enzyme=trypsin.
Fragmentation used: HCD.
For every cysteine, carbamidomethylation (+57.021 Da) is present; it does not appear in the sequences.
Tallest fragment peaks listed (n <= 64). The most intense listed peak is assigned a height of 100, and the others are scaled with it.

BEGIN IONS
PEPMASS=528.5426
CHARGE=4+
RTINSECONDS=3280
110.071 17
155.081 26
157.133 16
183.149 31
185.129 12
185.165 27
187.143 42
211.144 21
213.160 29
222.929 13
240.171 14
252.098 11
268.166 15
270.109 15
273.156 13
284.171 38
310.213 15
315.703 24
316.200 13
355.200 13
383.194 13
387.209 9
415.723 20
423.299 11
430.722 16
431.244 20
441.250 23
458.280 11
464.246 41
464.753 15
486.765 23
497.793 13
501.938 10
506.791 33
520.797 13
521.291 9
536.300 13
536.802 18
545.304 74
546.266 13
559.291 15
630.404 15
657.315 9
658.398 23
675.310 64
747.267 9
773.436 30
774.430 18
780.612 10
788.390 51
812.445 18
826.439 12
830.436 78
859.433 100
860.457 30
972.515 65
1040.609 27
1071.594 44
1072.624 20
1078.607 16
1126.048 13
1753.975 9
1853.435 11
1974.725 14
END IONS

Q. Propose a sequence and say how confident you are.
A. TLRSSLDGPIVLAIEDFHK
Conf.: 99%

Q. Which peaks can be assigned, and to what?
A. 110.071 -> imm. H, 155.081 -> int. GP, 157.133 -> int. LA-CO, 183.149 -> int. PI-CO, 185.129 -> int. LA, 185.165 -> int. IV-CO, 187.143 -> a2, 211.144 -> int. PI, 213.160 -> int. IV, 268.166 -> int. GPI, 270.109 -> int. DGP, 273.156 -> b5²⁺, 284.171 -> y2, 310.213 -> int. PIV, 383.194 -> int. LDGP, 387.209 -> b7²⁺, 415.723 -> b8²⁺, 423.299 -> int. PIVL, 431.244 -> y3, 441.250 -> b4-NH3, 458.280 -> b4, 464.246 -> b9²⁺, 486.765 -> y8²⁺, 520.797 -> b10²⁺, 536.300 -> y9²⁺, 545.304 -> b5, 546.266 -> y4, 658.398 -> b6, 675.310 -> y5, 774.430 -> b15-H2O²⁺, 788.390 -> y6, 830.436 -> b8, 859.433 -> y7, 972.515 -> y8, 1071.594 -> y9

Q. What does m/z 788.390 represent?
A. Identity of m/z 788.390: y6 - the last 6 residues (IEDFHK), charge 1+.

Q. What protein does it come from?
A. Cytoplasmic FMR1-interacting protein 2 (CYFIP2, Q96F07), residues 603 to 621.

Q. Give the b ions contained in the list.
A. b4, b5, b6, b7, b8, b9 and b10.

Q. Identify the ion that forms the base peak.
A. m/z 859.433 corresponds to y7, i.e. the last 7 residues (AIEDFHK), charge 1+.